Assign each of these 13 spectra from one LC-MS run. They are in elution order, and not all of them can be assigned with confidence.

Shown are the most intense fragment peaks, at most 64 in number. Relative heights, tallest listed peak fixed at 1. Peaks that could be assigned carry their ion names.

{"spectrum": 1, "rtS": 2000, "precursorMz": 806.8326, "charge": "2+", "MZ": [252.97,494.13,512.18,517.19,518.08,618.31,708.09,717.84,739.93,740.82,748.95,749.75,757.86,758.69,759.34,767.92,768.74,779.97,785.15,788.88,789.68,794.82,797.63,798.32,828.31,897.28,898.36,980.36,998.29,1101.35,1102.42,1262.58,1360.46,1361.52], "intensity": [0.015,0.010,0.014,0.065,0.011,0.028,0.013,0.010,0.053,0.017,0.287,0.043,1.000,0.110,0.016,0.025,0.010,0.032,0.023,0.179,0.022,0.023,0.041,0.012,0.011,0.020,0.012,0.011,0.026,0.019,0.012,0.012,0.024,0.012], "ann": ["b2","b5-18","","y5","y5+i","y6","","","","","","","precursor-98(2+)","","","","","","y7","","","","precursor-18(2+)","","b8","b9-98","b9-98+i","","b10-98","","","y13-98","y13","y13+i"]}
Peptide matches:
1. HDTSASTQS[Phospho]TPASSR, 0.60
2. HDTSASTQST[Phospho]PASSR, 0.20
The doubt is over which residue is modified.
Protein match: Spectrin beta chain, non-erythrocytic 1 (Sptbn1, Q62261); Organism: Mus musculus; Observed mass: 1611.651 Da

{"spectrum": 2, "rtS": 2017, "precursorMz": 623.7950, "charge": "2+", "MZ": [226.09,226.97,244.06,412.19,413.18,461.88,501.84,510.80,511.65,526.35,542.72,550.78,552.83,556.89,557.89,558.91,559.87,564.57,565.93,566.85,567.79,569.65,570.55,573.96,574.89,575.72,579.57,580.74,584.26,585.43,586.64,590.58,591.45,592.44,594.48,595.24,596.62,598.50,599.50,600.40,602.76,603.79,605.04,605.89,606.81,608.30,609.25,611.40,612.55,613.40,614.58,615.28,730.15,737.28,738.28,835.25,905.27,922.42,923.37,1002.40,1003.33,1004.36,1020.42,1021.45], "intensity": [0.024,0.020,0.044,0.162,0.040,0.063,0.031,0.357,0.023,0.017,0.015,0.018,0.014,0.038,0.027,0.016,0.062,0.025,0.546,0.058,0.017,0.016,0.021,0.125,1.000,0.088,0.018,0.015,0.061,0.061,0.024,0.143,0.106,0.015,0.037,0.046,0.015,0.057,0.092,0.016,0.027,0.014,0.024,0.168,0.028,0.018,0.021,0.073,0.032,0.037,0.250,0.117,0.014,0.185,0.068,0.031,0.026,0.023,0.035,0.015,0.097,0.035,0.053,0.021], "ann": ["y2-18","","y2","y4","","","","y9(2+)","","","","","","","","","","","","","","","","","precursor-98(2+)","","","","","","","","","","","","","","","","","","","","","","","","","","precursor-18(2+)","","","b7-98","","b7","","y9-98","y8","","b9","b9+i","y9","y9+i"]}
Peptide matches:
1. PEPSRST[Phospho]PAPK, 0.55
2. PEPS[Phospho]RSTPAPK, 0.25
3. PEPSRS[Phospho]TPAPK, 0.20
The doubt is over which residue is modified.
Protein match: H2B.U histone 2 (H2bu2, Q9D2U9); Organism: Mus musculus; Observed mass: 1245.575 Da

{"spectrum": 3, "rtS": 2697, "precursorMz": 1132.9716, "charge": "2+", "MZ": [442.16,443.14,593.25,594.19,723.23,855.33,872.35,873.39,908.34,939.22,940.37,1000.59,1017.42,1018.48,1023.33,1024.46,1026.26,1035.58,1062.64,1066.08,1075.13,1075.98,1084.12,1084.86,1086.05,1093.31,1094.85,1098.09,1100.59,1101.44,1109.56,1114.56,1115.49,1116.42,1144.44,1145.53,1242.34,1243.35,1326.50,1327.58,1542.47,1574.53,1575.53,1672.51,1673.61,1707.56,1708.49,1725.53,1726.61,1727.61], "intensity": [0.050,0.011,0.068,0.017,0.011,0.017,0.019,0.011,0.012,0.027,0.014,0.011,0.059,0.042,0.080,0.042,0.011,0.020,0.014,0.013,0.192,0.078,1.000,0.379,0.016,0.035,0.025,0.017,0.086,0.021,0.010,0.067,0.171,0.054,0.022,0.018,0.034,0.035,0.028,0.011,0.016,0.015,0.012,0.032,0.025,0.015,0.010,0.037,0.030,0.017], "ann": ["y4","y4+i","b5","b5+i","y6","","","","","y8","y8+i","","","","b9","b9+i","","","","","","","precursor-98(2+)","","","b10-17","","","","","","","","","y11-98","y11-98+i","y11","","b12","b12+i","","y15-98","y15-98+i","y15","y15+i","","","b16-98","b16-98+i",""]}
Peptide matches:
1. RASYDSVEDSSESENS[Phospho]PVAR, 0.85
PTMs: phosphorylation on S16; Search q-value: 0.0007; Protein match: Protein piccolo (Pclo, Q9QYX7); Organism: Mus musculus; Observed mass: 2263.929 Da

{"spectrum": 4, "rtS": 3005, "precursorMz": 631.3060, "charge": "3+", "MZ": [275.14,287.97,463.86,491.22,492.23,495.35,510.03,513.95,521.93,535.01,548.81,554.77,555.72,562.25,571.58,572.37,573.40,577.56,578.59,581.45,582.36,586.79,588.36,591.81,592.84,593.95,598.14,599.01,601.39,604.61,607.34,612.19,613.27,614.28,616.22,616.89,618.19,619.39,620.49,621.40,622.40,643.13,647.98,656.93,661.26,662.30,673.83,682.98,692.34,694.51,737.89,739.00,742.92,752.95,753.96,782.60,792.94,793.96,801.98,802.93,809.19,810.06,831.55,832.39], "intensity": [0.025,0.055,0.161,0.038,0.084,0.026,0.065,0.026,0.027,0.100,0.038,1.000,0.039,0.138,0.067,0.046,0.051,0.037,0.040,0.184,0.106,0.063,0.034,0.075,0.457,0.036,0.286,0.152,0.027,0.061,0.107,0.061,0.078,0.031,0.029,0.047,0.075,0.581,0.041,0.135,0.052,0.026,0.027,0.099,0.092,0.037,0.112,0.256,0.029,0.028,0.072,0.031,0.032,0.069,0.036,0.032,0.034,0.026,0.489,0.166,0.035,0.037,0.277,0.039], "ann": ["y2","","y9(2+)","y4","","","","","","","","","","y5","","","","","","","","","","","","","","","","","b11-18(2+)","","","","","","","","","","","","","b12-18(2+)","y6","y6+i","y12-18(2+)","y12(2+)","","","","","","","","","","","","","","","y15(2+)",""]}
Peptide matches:
1. ETPSIEKT[Phospho]PPAVATDQK, 0.70
2. ET[Phospho]PSIEKTPPAVATDQK, 0.15
3. ETPS[Phospho]IEKTPPAVATDQK, 0.10
The doubt is over which residue is modified.
Protein match: Protein piccolo (Pclo, Q9QYX7); Organism: Mus musculus; Observed mass: 1890.896 Da

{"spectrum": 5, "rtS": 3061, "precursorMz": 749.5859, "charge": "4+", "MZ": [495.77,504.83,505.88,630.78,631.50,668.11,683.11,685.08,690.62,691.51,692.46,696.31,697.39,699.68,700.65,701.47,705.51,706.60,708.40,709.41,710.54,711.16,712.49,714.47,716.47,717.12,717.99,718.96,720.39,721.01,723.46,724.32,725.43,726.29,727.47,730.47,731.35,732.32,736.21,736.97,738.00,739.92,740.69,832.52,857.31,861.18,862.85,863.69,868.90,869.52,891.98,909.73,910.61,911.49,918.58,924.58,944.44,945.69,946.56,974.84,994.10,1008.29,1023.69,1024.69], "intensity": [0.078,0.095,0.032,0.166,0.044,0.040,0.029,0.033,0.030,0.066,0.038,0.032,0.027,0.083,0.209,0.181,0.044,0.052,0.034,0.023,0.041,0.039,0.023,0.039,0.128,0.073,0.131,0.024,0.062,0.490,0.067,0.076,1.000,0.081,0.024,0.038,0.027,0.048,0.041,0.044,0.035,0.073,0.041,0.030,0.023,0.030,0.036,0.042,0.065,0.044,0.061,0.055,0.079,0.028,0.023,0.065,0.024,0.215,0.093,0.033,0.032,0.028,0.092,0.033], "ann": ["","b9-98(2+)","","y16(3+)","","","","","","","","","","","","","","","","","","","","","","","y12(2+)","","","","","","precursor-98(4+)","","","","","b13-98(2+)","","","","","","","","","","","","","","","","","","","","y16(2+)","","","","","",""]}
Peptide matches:
1. SHS[Phospho]PTHT[Phospho]PTPETKPPTEDELHQQIK, 0.25
2. SHS[Phospho]PTHTPT[Phospho]PETKPPTEDELHQQIK, 0.20
3. S[Phospho]HS[Phospho]PTHTPTPETKPPTEDELHQQIK, 0.10
4. S[Phospho]HSPTHT[Phospho]PTPETKPPTEDELHQQIK, 0.10
The doubt is over which residue is modified.
Observed mass: 2994.314 Da

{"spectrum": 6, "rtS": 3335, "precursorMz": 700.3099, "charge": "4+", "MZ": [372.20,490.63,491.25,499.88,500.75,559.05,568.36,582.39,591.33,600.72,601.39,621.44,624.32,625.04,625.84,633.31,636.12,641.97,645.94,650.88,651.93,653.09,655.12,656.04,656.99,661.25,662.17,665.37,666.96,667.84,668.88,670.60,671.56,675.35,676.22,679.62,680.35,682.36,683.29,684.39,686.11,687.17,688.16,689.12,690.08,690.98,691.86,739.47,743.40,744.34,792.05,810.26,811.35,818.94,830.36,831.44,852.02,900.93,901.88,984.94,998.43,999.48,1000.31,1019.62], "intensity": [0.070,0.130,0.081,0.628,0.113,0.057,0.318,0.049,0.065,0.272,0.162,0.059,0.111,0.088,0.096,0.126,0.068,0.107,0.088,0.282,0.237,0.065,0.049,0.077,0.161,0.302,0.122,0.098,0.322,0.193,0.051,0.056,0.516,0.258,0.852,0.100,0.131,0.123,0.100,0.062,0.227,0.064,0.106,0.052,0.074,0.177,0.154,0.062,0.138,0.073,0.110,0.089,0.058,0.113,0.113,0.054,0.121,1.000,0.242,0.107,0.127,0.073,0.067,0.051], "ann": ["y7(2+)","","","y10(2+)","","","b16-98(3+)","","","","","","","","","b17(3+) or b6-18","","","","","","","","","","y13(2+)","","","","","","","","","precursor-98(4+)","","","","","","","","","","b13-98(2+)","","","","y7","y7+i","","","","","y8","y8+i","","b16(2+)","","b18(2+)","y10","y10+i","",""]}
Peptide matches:
1. AEPHSEDDSRDAS[Phospho]PPEPASPTIGLDK, 0.70
2. AEPHSEDDS[Phospho]RDASPPEPASPTIGLDK, 0.10
3. AEPHS[Phospho]EDDSRDASPPEPASPTIGLDK, 0.10
The doubt is over which residue is modified.
Protein match: Sterile alpha motif domain-containing protein 14 (Samd14, Q8K070); Organism: Mus musculus; Observed mass: 2797.210 Da

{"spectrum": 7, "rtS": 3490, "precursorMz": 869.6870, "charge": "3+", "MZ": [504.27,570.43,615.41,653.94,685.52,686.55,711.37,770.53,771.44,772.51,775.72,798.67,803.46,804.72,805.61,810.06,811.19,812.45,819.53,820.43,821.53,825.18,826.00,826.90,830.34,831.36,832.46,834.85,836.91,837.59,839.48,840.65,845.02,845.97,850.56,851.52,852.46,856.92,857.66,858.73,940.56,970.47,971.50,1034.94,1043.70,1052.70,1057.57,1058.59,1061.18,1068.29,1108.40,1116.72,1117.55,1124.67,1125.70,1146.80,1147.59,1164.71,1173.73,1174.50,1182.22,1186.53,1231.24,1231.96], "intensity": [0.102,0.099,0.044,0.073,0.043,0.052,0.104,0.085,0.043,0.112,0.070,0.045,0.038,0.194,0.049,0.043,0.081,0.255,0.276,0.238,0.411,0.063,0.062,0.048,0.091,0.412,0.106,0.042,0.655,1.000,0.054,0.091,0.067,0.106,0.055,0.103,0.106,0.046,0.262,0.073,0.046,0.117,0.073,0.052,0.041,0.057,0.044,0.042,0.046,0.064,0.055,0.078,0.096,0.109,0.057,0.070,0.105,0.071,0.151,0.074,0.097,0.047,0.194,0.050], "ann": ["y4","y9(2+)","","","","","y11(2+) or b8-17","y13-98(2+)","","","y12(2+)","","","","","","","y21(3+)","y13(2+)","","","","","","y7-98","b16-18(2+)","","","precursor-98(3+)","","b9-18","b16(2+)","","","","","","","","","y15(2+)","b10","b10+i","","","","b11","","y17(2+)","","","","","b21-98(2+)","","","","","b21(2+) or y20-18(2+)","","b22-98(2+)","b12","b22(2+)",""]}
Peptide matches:
1. GDAAGDKLELSEDS[Phospho]PNS[Phospho]EQELDK, 0.95
PTMs: phosphorylation on S14 and phosphorylation on S17; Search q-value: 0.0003; Observed mass: 2606.039 Da

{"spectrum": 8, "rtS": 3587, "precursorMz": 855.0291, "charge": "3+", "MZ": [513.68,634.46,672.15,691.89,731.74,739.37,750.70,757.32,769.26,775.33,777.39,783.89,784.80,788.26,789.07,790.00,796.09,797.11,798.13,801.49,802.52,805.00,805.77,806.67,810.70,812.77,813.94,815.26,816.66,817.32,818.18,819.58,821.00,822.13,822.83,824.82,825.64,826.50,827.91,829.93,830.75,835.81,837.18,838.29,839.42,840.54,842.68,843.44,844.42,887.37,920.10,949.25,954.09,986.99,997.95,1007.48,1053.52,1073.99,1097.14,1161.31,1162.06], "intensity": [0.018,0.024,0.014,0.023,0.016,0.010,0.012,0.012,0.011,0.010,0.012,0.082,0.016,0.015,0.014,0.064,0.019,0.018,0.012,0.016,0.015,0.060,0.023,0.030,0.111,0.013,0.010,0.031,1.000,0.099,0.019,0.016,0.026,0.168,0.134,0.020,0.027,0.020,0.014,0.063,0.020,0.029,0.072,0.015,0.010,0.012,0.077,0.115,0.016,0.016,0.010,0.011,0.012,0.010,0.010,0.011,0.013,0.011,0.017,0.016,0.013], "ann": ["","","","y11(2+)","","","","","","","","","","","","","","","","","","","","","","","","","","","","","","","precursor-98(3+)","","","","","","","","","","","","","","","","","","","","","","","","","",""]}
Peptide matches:
1. QLEYQQFEDDKLSQRS[Phospho]SSS[Phospho]K, 0.10
2. QLEYQQFEDDKLSQRSS[Phospho]SS[Phospho]K, 0.10
3. QLEYQQFEDDKLSQRSSS[Phospho]S[Phospho]K, 0.10
4. QLEYQQFEDDKLSQRSS[Phospho]S[Phospho]SK, 0.10
The doubt is over which residue is modified.
Observed mass: 2562.065 Da

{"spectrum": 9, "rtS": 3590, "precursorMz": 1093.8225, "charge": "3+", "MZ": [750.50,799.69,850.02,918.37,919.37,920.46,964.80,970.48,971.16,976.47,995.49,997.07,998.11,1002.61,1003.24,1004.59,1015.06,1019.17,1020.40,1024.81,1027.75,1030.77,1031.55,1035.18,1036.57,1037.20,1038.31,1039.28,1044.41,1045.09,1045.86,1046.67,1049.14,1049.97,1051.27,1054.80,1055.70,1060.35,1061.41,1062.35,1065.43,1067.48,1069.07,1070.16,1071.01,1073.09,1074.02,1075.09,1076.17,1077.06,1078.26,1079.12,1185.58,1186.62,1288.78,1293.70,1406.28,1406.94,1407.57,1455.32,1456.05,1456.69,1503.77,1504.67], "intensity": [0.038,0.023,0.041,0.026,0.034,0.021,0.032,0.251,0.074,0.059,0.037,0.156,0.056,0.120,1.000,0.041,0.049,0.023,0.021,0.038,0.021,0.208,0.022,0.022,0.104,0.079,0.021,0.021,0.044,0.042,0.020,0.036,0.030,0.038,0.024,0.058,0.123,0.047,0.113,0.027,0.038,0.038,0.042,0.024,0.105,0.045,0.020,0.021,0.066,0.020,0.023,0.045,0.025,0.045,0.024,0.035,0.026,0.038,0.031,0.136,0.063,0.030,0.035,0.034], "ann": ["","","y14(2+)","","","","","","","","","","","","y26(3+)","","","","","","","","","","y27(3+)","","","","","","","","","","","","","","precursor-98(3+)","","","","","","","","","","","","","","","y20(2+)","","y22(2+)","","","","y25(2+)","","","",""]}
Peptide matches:
1. GDTPPPETITDTNLETPSDTERQDQS[Phospho]VQK, 0.30
2. GDTPPPETITDTNLETPS[Phospho]DTERQDQSVQK, 0.25
3. GDTPPPETITDTNLET[Phospho]PSDTERQDQSVQK, 0.25
4. GDTPPPETITDTNLETPSDT[Phospho]ERQDQSVQK, 0.10
The doubt is over which residue is modified.
Protein match: Capping protein inhibiting regulator of actin like (Cracdl, E9Q3M9); Organism: Mus musculus; Observed mass: 3278.446 Da

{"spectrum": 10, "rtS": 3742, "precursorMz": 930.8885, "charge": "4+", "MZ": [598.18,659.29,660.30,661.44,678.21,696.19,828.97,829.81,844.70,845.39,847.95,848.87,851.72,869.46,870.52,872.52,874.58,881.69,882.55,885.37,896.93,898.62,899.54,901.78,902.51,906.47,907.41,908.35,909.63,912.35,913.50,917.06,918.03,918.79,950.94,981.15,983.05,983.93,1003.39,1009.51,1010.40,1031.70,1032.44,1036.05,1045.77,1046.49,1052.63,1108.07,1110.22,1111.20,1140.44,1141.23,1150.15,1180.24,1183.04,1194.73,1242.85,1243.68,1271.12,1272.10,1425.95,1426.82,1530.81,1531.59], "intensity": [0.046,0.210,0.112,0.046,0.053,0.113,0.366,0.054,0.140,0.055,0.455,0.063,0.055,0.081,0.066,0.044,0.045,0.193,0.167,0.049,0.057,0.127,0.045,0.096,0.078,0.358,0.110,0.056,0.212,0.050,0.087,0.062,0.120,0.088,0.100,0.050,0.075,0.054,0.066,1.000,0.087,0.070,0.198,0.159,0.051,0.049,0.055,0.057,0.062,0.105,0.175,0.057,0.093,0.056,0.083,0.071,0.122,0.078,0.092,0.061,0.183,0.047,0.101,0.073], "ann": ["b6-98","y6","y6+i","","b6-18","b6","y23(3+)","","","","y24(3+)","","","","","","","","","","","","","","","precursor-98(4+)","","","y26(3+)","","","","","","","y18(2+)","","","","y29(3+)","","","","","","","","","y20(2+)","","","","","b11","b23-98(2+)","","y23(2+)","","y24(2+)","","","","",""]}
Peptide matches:
1. NST[Phospho]PSEPDSGQGPPAEEEEGEEEAAKEEAEAQGVR, 0.50
2. NS[Phospho]TPSEPDSGQGPPAEEEEGEEEAAKEEAEAQGVR, 0.30
3. NSTPS[Phospho]EPDSGQGPPAEEEEGEEEAAKEEAEAQGVR, 0.10
The doubt is over which residue is modified.
Protein match: Hepatoma-derived growth factor (Hdgf, P51859); Organism: Mus musculus; Observed mass: 3719.525 Da

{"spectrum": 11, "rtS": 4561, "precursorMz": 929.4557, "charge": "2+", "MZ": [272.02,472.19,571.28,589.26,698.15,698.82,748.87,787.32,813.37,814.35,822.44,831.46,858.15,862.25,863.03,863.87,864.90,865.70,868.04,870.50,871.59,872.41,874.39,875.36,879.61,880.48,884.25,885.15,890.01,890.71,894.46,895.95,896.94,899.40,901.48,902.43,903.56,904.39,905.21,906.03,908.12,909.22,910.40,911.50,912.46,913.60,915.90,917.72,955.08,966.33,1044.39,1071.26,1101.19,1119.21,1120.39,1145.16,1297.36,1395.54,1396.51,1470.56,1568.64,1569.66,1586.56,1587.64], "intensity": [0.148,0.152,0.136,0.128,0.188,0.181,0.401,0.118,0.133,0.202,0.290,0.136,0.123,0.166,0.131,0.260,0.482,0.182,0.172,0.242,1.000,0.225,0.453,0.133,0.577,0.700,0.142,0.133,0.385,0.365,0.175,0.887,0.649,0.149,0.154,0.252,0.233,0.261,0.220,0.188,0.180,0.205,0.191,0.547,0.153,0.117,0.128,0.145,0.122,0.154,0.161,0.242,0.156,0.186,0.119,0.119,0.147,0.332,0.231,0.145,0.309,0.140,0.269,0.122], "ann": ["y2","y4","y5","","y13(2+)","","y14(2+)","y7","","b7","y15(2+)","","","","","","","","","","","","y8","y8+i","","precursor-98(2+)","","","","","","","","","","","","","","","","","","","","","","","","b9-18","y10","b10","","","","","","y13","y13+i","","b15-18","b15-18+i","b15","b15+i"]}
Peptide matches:
1. ITFTPS[Phospho]SGISSEVTVPR, 0.50
2. ITFTPSS[Phospho]GISSEVTVPR, 0.45
The doubt is over which residue is modified.
Protein match: Tenascin-R (Tnr, Q8BYI9); Organism: Mus musculus; Observed mass: 1856.897 Da

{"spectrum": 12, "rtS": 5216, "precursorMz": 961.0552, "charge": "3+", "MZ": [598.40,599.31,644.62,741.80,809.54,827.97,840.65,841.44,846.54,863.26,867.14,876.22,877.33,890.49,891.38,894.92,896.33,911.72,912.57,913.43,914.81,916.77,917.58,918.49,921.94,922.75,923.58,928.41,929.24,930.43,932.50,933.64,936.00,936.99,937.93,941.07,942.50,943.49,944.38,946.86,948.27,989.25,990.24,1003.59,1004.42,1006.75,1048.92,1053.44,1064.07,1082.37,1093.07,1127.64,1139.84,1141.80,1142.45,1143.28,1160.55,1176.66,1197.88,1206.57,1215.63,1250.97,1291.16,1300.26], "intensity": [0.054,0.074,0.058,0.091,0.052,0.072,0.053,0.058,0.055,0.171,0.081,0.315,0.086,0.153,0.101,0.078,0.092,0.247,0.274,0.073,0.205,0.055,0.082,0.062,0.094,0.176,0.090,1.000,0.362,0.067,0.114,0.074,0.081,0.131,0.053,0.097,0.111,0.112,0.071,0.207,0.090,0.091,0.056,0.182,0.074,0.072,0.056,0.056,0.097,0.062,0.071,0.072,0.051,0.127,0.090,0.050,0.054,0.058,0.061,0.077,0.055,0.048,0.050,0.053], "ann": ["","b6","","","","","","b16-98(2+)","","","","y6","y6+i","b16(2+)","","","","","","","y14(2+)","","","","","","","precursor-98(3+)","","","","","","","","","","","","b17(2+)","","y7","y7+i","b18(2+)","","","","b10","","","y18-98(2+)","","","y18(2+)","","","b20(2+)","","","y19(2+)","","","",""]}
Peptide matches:
1. ALVADEPEDLDT[Phospho]EDEGLIS[Phospho]FEEER, 0.90
PTMs: phosphorylation on T12 and phosphorylation on S19; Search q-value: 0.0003; Protein match: ATP-binding cassette sub-family A member 2 (Abca2, P41234); Organism: Mus musculus; Observed mass: 2880.144 Da

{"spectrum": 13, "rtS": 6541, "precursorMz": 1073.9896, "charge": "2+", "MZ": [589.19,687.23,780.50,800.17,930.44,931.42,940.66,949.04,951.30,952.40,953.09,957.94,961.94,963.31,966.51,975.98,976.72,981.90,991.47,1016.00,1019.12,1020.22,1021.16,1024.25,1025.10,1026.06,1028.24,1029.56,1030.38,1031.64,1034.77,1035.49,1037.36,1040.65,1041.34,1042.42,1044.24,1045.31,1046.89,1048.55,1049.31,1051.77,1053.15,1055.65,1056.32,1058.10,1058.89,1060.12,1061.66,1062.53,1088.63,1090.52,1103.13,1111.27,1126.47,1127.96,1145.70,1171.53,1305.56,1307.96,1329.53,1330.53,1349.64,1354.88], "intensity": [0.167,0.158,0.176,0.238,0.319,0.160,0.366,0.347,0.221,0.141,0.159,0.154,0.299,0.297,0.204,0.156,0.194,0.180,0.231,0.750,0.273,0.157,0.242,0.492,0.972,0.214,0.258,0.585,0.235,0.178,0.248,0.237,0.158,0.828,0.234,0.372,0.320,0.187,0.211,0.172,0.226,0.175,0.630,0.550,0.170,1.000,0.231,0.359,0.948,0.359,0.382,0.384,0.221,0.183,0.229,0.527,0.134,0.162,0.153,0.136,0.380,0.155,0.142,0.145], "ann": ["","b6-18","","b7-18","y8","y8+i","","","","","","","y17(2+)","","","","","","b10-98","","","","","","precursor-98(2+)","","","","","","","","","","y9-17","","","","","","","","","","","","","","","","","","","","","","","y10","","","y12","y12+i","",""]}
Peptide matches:
1. [Gln->pyro-Glu]-QLS[Phospho]PESLGTLQFGELS[Phospho]LGK, 0.80
2. [Gln->pyro-Glu]-QLSPES[Phospho]LGTLQFGELS[Phospho]LGK, 0.10
The doubt is over which residue is modified.
Protein match: Microtubule-associated protein 1A (Map1a, Q9QYR6); Organism: Mus musculus; Observed mass: 2145.965 Da

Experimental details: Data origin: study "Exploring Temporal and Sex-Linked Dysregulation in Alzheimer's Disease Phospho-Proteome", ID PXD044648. The sample comes from Mus musculus. Conditions of this sample: material: hippocampus; time: 9 months of age; extract: TiO2-enriched phosphopeptides. The peptides result from digestion with trypsin. Setup: LTQ Orbitrap Elite, CID. Fragment masses are of low resolution, good to about 0.5 m/z.